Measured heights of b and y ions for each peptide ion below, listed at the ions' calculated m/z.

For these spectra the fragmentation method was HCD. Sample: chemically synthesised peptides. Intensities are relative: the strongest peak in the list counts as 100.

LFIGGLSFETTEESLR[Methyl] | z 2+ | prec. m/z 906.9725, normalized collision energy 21
189.135 8 y1
261.160 41 b2
302.219 3 y2
374.244 17 b3
389.251 11 y3
431.265 11 b4
488.287 23 b5
518.293 10 y4
601.371 50 b6
647.336 11 y5
688.403 19 b7
691.844 2 y12²⁺
720.354 19 y13²⁺
748.384 16 y6
776.896 100 y14²⁺
835.471 12 b8
849.431 31 y7
850.430 18 y15²⁺
964.514 16 b9
978.474 42 y8
1065.562 6 b10
1125.542 41 y9
1166.609 3 b11
1212.574 79 y10
1295.652 3 b12
1325.658 10 y11
1382.680 15 y12
1424.694 4 b13
1439.701 34 y13
1552.785 6 y14
1624.810 1 b15

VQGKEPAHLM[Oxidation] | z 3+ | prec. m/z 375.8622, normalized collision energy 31
166.053 47 y1
228.134 17 b2
271.650 3 b5²⁺
279.137 33 y2
285.156 3 b3
292.647 13 y5²⁺
357.168 5 y6²⁺
416.196 33 y3
421.215 6 y7²⁺
449.726 17 y8²⁺
487.233 16 y4
513.755 10 y9²⁺
542.293 4 b5
584.286 100 y5
710.383 2 b7
713.329 22 y6
841.424 4 y7
898.445 3 y8

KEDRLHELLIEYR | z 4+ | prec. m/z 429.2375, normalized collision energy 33
175.119 35 y1
258.145 1 b2
290.658 5 y4²⁺
303.491 6 b7³⁺
338.182 79 y2
341.186 2 b8³⁺
373.172 2 b3
390.212 31 b6²⁺
454.733 91 b7²⁺
467.225 88 y3
511.275 100 b8²⁺
529.273 1 b4
567.817 29 b9²⁺
580.309 42 y4
642.357 2 b5
693.393 8 y5
779.416 2 b6
908.458 3 b7
1021.543 1 b8

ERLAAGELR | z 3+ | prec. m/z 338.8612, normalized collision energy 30
175.119 85 y1
286.151 37 b2
288.203 100 y2
399.235 48 b3
417.246 23 y3
470.272 71 b4
474.267 95 y4
541.309 7 b5
545.304 38 y5
598.331 12 b6

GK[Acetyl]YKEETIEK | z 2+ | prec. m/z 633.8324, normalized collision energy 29
147.113 57 y1
228.134 100 b2
276.155 56 y2
389.193 1 b6²⁺
389.239 11 y3
391.198 23 b3
438.737 4 y7²⁺
439.716 7 b7²⁺
490.287 22 y4
519.293 2 b4
520.269 28 y8²⁺
560.780 3 b9²⁺
605.322 20 y9²⁺
619.330 16 y5
648.335 15 b5
748.372 45 y6
777.378 21 b6
876.467 54 y7
878.425 39 b7
991.509 32 b8
1039.531 90 y8
1120.552 24 b9

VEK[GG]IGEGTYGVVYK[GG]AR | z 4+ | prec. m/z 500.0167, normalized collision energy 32
175.119 9 y1
229.118 12 b2
236.132 3 b3²⁺
246.156 19 y2
326.182 12 y4²⁺
375.716 6 y5²⁺
471.256 10 b3
488.294 41 y3
584.340 6 b4
651.357 100 y4
750.426 55 y5
770.404 4 b6
849.494 8 y6
906.516 18 y7
928.473 4 b8
1069.579 5 y8
1148.558 6 b10

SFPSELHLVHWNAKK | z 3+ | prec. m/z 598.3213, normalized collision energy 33
147.113 23 y1
235.108 27 b2
275.208 13 y2
346.245 7 y3
392.217 9 y6²⁺
441.751 2 y7²⁺
460.288 11 y4
498.293 5 y8²⁺
505.769 1 b9²⁺
566.822 16 y9²⁺
623.364 14 y10²⁺
646.367 21 y5
687.886 12 y11²⁺
731.402 51 y12²⁺
779.928 100 y13²⁺
783.426 31 y6
882.494 23 y7
995.578 19 y8
1132.637 12 y9
1245.721 3 y10
1461.796 2 y12

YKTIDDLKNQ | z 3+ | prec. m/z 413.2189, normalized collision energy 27
147.076 100 y1
195.111 8 y3²⁺
261.119 26 y2
292.166 29 b2
311.166 14 b5²⁺
368.679 14 b6²⁺
389.214 63 y3
393.213 15 b3
489.269 8 b8²⁺
502.298 20 y4
537.793 17 y9²⁺
546.290 14 b9²⁺
617.325 21 y5
621.324 12 b5
736.351 26 b6
849.435 9 b7

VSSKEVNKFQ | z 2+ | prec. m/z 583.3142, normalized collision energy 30
147.076 100 y1
187.108 29 b2
294.145 54 y2
382.701 11 y6²⁺
422.240 13 y3
446.748 27 y7²⁺
490.264 60 y8²⁺
510.280 32 b9²⁺
531.277 24 b5
533.780 84 y9²⁺
536.283 21 y4
630.346 17 b6
635.351 24 y5
764.394 52 y6
872.484 21 b8
892.489 12 y7
979.521 20 y8
1019.552 27 b9

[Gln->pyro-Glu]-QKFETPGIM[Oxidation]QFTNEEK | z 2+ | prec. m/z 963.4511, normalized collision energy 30
147.113 14 y1
240.134 30 b2
276.155 14 y2
387.203 29 b3
405.198 6 y3
516.245 34 b4
519.241 10 y4
617.293 46 b5
620.289 20 y5
655.308 33 y11²⁺
705.832 8 y12²⁺
714.346 3 b6
761.356 1 b13²⁺
767.357 13 y6
771.367 2 b7
884.451 9 b8
895.416 14 y7
1042.451 22 y8
1155.535 4 y9
1159.545 3 b10
1212.557 11 y10
1306.614 2 b11
1309.609 100 y11
1410.657 15 y12
1521.704 2 b13
1539.700 3 y13
1650.747 2 b14

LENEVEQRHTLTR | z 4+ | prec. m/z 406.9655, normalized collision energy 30
175.119 17 y1
243.134 14 b2
245.653 1 y4²⁺
276.167 8 y2
304.510 5 y7³⁺
314.182 3 y5²⁺
347.525 3 y8³⁺
357.177 3 b3
380.548 7 y9³⁺
389.251 14 y3
392.233 9 y6²⁺
423.562 4 y10³⁺
450.565 11 b11³⁺
456.262 53 y7²⁺
461.576 12 y11³⁺
484.248 1 b12³⁺
486.219 2 b4
490.298 20 y4
504.590 5 y12³⁺
520.783 100 y8²⁺
570.318 90 y9²⁺
585.288 2 b5
627.357 10 y5
634.839 53 y10²⁺
675.344 1 b11²⁺
691.860 17 y11²⁺

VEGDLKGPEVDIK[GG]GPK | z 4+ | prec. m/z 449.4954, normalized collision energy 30
147.113 11 y1
229.118 66 b2
244.166 26 y2
272.166 2 y4²⁺
286.140 7 b3
301.187 100 y3
328.708 6 y5²⁺
350.187 1 b7²⁺
366.205 1 y9³⁺
386.222 4 y6²⁺
398.714 2 b8²⁺
401.167 9 b4
435.756 5 y7²⁺
463.235 9 b9²⁺
503.947 4 y13³⁺
512.769 2 b10²⁺
514.251 2 b5
522.954 1 y14³⁺
543.325 79 y4
548.803 8 y9²⁺
570.283 8 b11²⁺
577.314 6 y10²⁺
641.362 17 y11²⁺
642.346 6 b6
656.409 30 y5
697.904 6 y12²⁺
699.367 4 b7
755.417 18 y13²⁺
771.436 62 y6
783.928 5 y14²⁺
796.420 9 b8
870.504 14 y7
925.463 8 b9
999.547 3 y8
1024.531 5 b10
1096.600 8 y9
1139.558 8 b11
1153.621 7 y10

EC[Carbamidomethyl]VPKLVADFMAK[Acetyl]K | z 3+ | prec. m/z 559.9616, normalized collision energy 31
147.113 14 y1
260.152 5 y4²⁺
290.081 33 b2
317.218 46 y2
333.686 14 y5²⁺
388.255 81 y3
389.149 5 b3
519.296 90 y4
596.842 22 y10²⁺
645.368 100 y11²⁺
666.364 69 y5
694.902 24 y12²⁺
727.381 11 b6
774.917 7 y13²⁺
781.391 64 y6
826.449 5 b7
852.428 79 y7
951.497 32 y8
1012.513 8 b9
1064.581 40 y9
1192.676 5 y10